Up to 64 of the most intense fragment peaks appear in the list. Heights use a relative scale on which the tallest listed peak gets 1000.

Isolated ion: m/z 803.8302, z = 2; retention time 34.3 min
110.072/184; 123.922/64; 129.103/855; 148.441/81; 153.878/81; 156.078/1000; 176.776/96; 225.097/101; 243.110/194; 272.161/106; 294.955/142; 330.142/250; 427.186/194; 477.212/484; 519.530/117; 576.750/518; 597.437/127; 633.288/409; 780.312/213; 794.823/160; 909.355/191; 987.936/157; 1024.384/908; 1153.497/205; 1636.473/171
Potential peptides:
- [-17.0265]-QDDIKDESSEFSSH, 0.99
Calculated mass: 1605.6431 Da; Precursor error: +1.7 ppm; From protein: PAX3- and PAX7-binding protein 1 (PAXBP1, Q9Y5B6); Taxon: Homo sapiens; Order not fixed by the main ion series: Q1-D3, S8-E10
Peak assignments:
- 156.08: y1
- 1024.38: y9
- 576.75: y10^2
- 477.21: y4
- 633.29: y11^2
- 330.14: y3
- 780.31: y7
- 243.11: y2
- 909.36: y8
- 110.07: immonium H
- 794.82: parent-H2O^2
- 225.10: y2-H2O

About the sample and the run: Organism: Homo sapiens. Dissociation method: HCD.